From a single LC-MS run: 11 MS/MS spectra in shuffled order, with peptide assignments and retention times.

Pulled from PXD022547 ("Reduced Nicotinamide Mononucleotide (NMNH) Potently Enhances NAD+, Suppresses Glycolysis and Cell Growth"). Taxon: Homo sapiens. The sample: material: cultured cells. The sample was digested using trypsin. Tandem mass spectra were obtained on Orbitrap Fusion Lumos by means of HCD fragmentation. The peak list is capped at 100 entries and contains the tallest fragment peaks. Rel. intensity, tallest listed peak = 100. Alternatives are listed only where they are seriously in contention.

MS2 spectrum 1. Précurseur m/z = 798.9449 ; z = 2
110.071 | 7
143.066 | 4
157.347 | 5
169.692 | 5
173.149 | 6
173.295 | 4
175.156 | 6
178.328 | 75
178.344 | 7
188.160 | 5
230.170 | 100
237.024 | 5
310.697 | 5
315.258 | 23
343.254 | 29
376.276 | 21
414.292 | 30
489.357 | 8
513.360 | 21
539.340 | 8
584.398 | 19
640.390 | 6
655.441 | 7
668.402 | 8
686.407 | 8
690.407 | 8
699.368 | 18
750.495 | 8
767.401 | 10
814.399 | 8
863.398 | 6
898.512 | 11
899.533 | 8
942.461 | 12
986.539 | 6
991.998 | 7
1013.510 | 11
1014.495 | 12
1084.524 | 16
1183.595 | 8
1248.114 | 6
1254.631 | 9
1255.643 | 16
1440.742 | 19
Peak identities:
376.276  y1 +K(tmt)
539.340  y2 +Y
699.368  y3 +C(cam)
814.399  y4 +N(deam)
942.461  y5 +Q
1084.524  y7 +AA
1183.595  y8 +V
1254.631  y9 +A
343.254  b1 +(tmt)-I
414.292  b2 +A
513.360  b3 +V
584.398  b4 +A
655.441  b5 +A
898.512  b7 +QN(deam)
315.258  a1
230.170  tag ion
Likeliest peptide: (tmt)-IAVAAQN(deam)C(cam)YK(tmt), probability 0.98
Retention time: 46.2 min

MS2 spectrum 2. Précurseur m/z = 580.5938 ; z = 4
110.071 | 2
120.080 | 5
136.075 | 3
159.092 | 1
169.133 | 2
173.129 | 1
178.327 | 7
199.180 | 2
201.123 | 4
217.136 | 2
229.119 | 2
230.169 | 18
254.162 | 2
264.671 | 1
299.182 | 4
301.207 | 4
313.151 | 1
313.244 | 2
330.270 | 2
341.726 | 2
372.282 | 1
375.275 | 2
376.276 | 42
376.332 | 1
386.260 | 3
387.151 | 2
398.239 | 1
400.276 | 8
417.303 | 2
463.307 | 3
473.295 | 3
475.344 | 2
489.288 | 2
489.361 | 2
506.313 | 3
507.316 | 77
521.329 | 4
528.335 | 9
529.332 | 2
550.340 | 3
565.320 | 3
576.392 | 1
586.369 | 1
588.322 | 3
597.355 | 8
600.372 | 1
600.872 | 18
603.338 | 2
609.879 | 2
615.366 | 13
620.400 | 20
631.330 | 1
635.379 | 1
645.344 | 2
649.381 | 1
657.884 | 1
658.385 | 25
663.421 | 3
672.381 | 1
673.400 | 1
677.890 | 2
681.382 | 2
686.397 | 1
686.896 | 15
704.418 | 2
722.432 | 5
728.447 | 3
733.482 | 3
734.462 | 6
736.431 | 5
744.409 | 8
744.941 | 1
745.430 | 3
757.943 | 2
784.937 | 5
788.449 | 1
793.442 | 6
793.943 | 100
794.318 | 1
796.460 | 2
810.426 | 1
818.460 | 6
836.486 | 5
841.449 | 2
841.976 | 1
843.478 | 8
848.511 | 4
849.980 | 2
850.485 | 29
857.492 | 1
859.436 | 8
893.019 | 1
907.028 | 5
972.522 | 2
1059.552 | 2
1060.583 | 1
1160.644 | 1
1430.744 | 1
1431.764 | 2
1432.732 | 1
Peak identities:
376.276  y1 +K(tmt)
507.316  y2 +M
254.162  y2++
620.400  y3 +L
733.482  y4 +L
848.511  y5 +D
796.460  y10++
301.207  b1 +(tmt)-A
400.276  b2 +V
528.335  b3 +Q
615.366  b4 +S
728.447  b5 +L
843.478  b6 +D
600.872  b7++ +K(tmt)
658.385  b8++ +N(deam)
686.896  b9++ +G
736.431  b10++ +V
793.943  b11++ +D
850.485  b12++ +L
907.028  b13++ +L
597.355  b4-H2O
649.381  b8-H2O++
677.890  b9-H2O++
784.937  b11-H2O++
841.976  b12-NH3++
372.282  a2
173.129  internal SL-CO
201.123  internal SL
229.119  internal LD
387.151  internal N(deam)GVD
473.295  internal DK(tmt)
588.322  internal DK(tmt)N(deam)
645.344  internal DK(tmt)N(deam)G
230.169  tag ion
Likeliest peptide: (tmt)-AVQSLDK(tmt)N(deam)GVDLLMK(tmt), probability 0.99
Retention time: 71.8 min

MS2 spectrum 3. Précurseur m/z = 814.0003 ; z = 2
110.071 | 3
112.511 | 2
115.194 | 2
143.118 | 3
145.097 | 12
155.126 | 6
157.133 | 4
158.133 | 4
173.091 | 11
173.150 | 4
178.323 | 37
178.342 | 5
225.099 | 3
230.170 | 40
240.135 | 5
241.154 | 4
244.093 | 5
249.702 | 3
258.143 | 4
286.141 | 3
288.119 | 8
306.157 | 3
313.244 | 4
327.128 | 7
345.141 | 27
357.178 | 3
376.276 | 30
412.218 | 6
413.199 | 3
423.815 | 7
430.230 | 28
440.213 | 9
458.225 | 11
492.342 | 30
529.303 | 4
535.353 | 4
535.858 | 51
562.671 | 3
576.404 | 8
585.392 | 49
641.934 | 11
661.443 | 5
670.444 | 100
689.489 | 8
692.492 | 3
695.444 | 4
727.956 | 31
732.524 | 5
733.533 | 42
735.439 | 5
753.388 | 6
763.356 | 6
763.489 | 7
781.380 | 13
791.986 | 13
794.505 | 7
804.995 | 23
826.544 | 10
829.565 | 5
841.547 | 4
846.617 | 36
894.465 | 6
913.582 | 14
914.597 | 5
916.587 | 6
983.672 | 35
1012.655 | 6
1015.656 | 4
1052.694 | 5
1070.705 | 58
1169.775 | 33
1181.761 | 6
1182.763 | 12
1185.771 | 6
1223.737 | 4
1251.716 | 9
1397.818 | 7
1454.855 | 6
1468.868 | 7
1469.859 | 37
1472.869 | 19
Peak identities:
376.276  y1 +K(tmt)
733.533  y2 +K(tmt)
846.617  y3 +L
983.672  y4 +H
1070.705  y5 +S
535.858  y5++
1169.775  y6 +V
585.392  y6++
641.934  y7++ +I
670.444  y8++ +G
727.956  y9++ +D
173.091  b2 +TA
288.119  b3 +D
345.141  b4 +G
458.225  b5 +I
781.380  b8 +VSH
894.465  b9 +L
1251.716  b10 +K(tmt)
1052.694  y5-H2O
661.443  y8-H2O++
327.128  b4-H2O
440.213  b5-H2O
145.097  a2
430.230  a5
753.388  a8
1223.737  a10
804.995  precursor-H2O++
225.099  internal SH
244.093  internal ADG
286.141  internal DGI
357.178  internal ADGI
695.444  internal SHLK(tmt)
110.071  immonium H
230.170  tag ion
Likeliest peptide: TADGIVSHLK(tmt)K(tmt), probability 0.99
Retention time: 33.4 min

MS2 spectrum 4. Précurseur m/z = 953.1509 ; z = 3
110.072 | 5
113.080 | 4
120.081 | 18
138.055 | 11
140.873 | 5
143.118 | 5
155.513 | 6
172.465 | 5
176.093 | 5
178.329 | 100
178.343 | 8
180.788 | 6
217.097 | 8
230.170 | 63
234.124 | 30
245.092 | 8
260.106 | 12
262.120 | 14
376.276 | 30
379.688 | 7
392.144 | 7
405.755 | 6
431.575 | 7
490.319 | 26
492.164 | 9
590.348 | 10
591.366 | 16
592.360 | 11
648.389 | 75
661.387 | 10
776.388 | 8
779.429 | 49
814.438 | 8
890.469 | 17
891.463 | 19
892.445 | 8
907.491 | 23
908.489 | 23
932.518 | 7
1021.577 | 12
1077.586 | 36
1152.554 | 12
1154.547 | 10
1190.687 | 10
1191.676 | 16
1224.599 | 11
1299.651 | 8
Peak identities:
376.276  y1 +K(tmt)
490.319  y2 +N
591.366  y3 +T
648.389  y4 +G
779.429  y5 +M
907.491  y6 +Q
1077.586  y8 +GL
1190.687  y9 +I
262.120  b2 +NF
1152.554  b8
890.469  y6-NH3
245.092  b2-NH3
234.124  a2
260.106  internal C(cam)V
661.387  internal ATMK(tmt)
120.081  immonium F
230.170  tag ion
908.489  y6 M+1
Likeliest peptide: NFDDATMK(tmt)AGQC(cam)VIGLQMGTNK(tmt), probability 0.99
Retention time: 69.6 min

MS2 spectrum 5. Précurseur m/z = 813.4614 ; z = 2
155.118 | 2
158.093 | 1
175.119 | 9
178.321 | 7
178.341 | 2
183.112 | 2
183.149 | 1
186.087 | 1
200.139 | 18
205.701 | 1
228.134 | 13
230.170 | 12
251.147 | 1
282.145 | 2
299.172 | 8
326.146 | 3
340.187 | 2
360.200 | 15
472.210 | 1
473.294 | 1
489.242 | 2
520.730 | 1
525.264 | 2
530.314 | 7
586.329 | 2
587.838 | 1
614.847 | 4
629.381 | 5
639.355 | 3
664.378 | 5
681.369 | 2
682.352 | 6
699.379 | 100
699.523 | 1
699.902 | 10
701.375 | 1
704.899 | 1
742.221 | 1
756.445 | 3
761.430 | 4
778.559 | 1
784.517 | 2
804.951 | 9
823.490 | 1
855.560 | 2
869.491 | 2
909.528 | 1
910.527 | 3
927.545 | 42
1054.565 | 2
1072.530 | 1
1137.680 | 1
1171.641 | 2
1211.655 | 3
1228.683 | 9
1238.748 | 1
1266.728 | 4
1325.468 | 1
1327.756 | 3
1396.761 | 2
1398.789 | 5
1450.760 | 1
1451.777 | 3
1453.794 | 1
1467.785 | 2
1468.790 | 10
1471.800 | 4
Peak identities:
175.119  y1 +R
360.200  y3 +GQ
489.242  y4 +E
699.379  y6 +PL
586.329  y8++ +K(tmt)D
1228.683  y9 +G
614.847  y9++
1327.756  y10 +V
664.378  y10++
1398.789  y11 +A
699.902  y11++
756.445  y12++ +I
228.134  b2 +NI
299.172  b3 +A
927.545  b7
1137.680  b9 +PL
1266.728  b10 +E
158.093  y1-NH3
472.210  y4-NH3
681.369  y6-H2O
682.352  y6-NH3
1211.655  y9-NH3
282.145  b3-NH3
909.528  b7-H2O
910.527  b7-NH3
200.139  a2
804.951  precursor-NH3++
186.087  internal GQ
340.187  internal PLE
473.294  internal K(tmt)D
525.264  internal PLEGQ
530.314  internal GK(tmt)D
629.381  internal VGK(tmt)D
230.170  tag ion
Likeliest peptide: NIAVGK(tmt)DPLEGQR, probability 0.99
Retention time: 35.5 min

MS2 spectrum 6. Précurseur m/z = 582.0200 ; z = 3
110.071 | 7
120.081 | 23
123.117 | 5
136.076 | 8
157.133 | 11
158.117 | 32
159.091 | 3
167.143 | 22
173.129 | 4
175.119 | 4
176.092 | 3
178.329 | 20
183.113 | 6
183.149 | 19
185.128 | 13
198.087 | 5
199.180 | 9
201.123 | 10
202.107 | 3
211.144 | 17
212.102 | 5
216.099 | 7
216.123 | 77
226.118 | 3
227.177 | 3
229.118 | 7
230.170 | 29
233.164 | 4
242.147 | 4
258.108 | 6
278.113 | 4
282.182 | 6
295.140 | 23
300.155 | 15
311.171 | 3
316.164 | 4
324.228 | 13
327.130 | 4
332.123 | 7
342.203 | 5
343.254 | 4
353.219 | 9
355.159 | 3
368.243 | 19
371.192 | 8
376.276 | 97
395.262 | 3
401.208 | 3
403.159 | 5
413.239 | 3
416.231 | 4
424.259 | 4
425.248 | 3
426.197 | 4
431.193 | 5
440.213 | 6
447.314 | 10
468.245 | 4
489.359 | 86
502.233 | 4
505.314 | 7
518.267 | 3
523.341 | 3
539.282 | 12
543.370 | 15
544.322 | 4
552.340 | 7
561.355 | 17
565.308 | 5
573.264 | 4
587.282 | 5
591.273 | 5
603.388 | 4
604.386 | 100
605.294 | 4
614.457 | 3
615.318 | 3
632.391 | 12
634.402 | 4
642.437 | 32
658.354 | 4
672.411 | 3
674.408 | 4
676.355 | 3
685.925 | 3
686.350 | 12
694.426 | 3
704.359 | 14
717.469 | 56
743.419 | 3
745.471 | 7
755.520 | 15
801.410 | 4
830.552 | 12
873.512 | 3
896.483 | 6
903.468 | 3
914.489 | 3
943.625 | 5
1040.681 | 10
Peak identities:
376.276  y1 +K(tmt)
489.359  y2 +I
604.386  y3 +D
717.469  y4 +I
830.552  y5 +I
943.625  y6 +L
1040.681  y7 +P
544.322  y13+++
185.128  b2 +LA
371.192  b4 +AD
518.267  b5 +F
605.294  b6 +S
704.359  b7 +V
801.410  b8 +P
914.489  b9 +L
587.282  b6-H2O
686.350  b7-H2O
896.483  b9-H2O
157.133  a2
183.149  internal PL-CO
199.180  internal LI-CO
201.123  internal ID-CO
211.144  internal PL
227.177  internal LI
229.118  internal ID
258.108  internal AAD
324.228  internal PLI
342.203  internal IID
552.340  internal PLIID
120.081  immonium F
230.170  tag ion
Likeliest peptide: LAADFSVPLIIDIK(tmt), probability 0.99
Retention time: 98.9 min

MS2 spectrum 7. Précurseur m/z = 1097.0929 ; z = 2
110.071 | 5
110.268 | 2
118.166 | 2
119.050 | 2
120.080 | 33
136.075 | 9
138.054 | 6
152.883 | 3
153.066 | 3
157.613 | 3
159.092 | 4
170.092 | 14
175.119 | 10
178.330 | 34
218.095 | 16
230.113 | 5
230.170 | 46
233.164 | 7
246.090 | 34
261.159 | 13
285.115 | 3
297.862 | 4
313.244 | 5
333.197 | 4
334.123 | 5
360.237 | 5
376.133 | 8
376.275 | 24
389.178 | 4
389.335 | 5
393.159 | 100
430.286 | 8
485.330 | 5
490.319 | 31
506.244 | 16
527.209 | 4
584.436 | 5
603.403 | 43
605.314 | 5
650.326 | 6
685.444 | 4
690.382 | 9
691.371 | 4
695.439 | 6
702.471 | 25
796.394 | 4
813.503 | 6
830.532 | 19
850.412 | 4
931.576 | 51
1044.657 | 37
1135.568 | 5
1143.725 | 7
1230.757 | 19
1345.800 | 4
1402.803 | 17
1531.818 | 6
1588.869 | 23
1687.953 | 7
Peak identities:
376.275  y1 +K(tmt)
490.319  y2 +N
603.403  y3 +L
702.471  y4 +V
830.532  y5 +Q
931.576  y6 +T
1044.657  y7 +I
1143.725  y8 +V
1230.757  y9 +S
1345.800  y10 +D
1402.803  y11 +G
1588.869  y13 +GE
1687.953  y14 +V
246.090  b2 +NM
393.159  b3 +F
506.244  b4 +L
605.314  b5 +V
685.444  y4-NH3
813.503  y5-NH3
376.133  b3-NH3
218.095  a2
230.113  internal TQ
233.164  internal FL-CO
261.159  internal FL
120.080  immonium F
230.170  tag ion
Likeliest peptide: NMFLVGEGDSVITQVLNK(tmt), probability 0.99
Retention time: 96.9 min

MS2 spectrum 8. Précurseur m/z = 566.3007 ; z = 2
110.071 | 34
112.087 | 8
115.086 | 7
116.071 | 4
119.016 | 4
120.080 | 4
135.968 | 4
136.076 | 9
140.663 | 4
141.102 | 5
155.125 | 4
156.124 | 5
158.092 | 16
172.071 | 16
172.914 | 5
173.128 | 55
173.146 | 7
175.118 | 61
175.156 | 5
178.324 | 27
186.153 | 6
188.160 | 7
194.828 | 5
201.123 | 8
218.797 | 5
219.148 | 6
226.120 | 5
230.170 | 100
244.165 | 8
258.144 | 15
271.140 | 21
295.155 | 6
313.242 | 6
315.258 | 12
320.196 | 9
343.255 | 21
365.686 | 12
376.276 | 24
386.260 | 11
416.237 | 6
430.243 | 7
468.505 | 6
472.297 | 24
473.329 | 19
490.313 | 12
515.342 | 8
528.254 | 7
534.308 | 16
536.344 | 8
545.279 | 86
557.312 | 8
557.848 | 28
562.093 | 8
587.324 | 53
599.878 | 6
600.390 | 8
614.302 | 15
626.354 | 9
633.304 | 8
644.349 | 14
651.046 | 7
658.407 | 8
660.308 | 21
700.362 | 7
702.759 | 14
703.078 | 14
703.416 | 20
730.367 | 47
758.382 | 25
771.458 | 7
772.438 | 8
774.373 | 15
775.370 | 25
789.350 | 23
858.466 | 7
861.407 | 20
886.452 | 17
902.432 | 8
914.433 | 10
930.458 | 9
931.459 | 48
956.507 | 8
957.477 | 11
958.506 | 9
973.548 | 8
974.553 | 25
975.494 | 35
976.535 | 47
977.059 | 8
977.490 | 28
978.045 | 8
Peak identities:
175.118  y1 +R
545.279  y5
660.308  y6 +N(deam)
789.350  y7 +E
343.255  b1 +(tmt)-L
472.297  b2 +E
587.324  b3 +N(deam)
644.349  b4 +G
758.382  b5 +N
886.452  b6 +Q
957.477  b7 +A
158.092  y1-NH3
528.254  y5-NH3
315.258  a1
112.087  immonium R-NH3
230.170  tag ion
Likeliest peptide: (tmt)-LEN(deam)GNQAR, probability 0.99
Retention time: 22.3 min

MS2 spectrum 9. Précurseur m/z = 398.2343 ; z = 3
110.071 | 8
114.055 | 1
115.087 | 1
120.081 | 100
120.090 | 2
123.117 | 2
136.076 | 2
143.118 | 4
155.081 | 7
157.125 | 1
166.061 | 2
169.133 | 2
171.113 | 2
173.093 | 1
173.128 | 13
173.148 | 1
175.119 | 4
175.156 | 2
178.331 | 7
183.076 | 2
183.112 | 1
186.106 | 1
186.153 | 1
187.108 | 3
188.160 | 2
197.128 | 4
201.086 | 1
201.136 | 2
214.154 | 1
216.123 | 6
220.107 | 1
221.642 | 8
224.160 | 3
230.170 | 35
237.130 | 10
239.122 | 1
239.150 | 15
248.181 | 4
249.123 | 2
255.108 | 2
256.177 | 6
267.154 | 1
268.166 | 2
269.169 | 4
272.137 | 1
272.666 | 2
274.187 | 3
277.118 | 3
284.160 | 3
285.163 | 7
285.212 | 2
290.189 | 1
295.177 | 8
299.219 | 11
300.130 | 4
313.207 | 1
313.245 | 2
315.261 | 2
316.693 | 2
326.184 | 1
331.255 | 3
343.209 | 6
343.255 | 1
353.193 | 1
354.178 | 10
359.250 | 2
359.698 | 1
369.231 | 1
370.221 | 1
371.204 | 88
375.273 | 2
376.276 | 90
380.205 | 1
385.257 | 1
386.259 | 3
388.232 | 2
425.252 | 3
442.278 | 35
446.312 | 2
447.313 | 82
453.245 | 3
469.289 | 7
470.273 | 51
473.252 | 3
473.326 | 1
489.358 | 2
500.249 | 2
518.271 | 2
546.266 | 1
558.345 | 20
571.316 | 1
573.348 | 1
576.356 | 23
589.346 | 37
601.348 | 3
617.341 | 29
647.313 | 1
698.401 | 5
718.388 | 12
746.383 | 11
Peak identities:
376.276  y1 +K(tmt)
447.313  y2 +A
224.160  y2++
576.356  y3 +E
256.177  b2 +VR
371.204  b3 +D
186.106  b3++
470.273  b4 +V
617.341  b5 +F
746.383  b6 +E
359.250  y1-NH3
558.345  y3-H2O
239.150  b2-NH3
120.081  b2-NH3++
353.193  b3-H2O
354.178  b3-NH3
453.245  b4-NH3
343.209  a3
442.278  a4
589.346  a5
718.388  a6
173.093  internal EA-CO
183.076  internal EA-H2O
201.086  internal EA
249.123  internal FE-CO
272.137  internal RD
277.118  internal FE
518.271  internal RDVF
230.170  tag ion
Likeliest peptide: VRDVFEAK(tmt), probability 0.99
Retention time: 28.8 min

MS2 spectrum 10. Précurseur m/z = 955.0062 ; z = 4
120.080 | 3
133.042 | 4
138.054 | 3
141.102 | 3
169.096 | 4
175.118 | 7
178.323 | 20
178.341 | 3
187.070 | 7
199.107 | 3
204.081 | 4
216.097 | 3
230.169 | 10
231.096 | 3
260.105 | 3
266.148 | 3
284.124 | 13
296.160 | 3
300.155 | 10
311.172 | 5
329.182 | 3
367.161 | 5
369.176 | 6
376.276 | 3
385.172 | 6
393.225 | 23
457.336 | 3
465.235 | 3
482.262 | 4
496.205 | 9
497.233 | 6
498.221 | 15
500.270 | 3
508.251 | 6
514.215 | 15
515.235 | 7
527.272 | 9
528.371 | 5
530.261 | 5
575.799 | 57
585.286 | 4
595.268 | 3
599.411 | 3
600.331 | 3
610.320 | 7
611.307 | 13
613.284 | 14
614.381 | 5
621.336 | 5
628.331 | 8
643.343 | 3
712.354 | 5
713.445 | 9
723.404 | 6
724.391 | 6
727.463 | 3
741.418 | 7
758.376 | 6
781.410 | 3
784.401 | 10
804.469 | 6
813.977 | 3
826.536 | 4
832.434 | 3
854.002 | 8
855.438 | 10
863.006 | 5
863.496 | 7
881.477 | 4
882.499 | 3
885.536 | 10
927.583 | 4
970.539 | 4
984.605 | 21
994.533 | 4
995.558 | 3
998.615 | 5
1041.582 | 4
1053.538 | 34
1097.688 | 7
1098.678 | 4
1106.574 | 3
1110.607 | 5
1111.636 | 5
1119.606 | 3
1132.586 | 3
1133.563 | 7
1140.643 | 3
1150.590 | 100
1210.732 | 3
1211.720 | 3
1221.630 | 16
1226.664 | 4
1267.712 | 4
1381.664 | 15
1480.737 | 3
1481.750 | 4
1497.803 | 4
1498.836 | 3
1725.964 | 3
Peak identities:
175.118  y1 +R
393.225  y3 +FA
508.251  y4 +D
621.336  y5 +I
311.172  y5++
784.401  y6 +Y
855.438  y7 +A
1053.538  y9 +PT
527.272  y9++
1150.590  y10 +P
575.799  y10++
1221.630  y11 +A
1381.664  y12 +C(cam)
1480.737  y13 +V
216.097  b2 +QS
329.182  b3 +L
628.331  b6 +GEL
741.418  b7 +I
863.006  b15++
1119.606  b20++
1132.586  y10-H2O
1133.563  y10-NH3
369.176  b4-NH3
497.233  b5-H2O
498.221  b5-NH3
610.320  b6-H2O
723.404  b7-H2O
724.391  b7-NH3
781.410  b8-NH3
881.477  b9-H2O
804.469  b14-H2O++
854.002  b15-H2O++
1110.607  b20-H2O++
141.102  internal PA-CO
169.096  internal PA
187.070  internal GE
199.107  internal PT
231.096  internal TE
260.105  internal VC(cam)
266.148  internal APP
284.124  internal PAD
296.160  internal PPT
300.155  internal LGE
385.172  internal PADT
457.336  internal K(tmt)V
514.215  internal PADTE
528.371  internal AK(tmt)V
530.261  internal PPTAY
599.411  internal AAK(tmt)V
613.284  internal PADTEV
614.381  internal NAAK(tmt)
643.343  internal PPTAYI
120.080  immonium F
133.042  immonium C(cam)
230.169  tag ion
1481.750  y13 M+1
Likeliest peptide: QSLGELIGTLNAAK(tmt)VPADTEVVC(cam)APPTAYIDFAR, probability 0.99
Retention time: 102.2 min

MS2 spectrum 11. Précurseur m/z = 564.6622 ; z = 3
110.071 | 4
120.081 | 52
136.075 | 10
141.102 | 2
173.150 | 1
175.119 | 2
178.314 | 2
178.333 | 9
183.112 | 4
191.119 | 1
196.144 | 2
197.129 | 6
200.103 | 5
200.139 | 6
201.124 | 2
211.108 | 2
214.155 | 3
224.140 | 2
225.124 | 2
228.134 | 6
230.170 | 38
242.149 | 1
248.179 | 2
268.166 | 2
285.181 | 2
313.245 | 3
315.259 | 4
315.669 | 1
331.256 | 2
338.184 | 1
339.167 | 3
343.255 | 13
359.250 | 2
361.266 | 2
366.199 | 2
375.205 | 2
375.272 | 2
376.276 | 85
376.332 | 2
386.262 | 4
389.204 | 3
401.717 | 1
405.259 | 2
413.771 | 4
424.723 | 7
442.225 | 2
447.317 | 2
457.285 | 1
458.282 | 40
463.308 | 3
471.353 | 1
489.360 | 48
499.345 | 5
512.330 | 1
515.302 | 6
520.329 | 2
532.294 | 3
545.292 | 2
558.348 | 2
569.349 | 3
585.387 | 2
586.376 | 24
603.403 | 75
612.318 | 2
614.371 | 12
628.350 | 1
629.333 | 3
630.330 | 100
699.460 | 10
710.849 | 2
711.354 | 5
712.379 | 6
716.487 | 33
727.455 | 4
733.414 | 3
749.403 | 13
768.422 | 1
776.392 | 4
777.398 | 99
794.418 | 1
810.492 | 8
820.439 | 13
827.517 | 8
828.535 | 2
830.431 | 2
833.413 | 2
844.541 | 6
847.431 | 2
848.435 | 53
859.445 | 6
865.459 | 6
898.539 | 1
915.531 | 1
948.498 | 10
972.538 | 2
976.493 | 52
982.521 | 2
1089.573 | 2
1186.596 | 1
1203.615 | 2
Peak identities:
376.276  y1 +K(tmt)
489.360  y2 +L
603.403  y3 +N
716.487  y4 +L
844.541  y5 +Q
343.255  b1 +(tmt)-L
458.282  b2 +N(deam)
515.302  b3 +G
630.330  b4 +D
777.398  b5 +F
848.435  b6 +A
976.493  b7 +Q
1089.573  b8 +L
1203.615  b9 +N
359.250  y1-NH3
471.353  y2-H2O
586.376  y3-NH3
699.460  y4-NH3
827.517  y5-NH3
612.318  b4-H2O
830.431  b6-H2O
1186.596  b9-NH3
315.259  a1
749.403  a5
820.439  a6
948.498  a7
200.103  internal AQ
200.139  internal LN-CO
214.155  internal QL-CO
228.134  internal LN
242.149  internal QL
120.081  immonium F
230.170  tag ion
Likeliest peptide: (tmt)-LN(deam)GDFAQLNLK(tmt), probability 0.99
Retention time: 77.9 min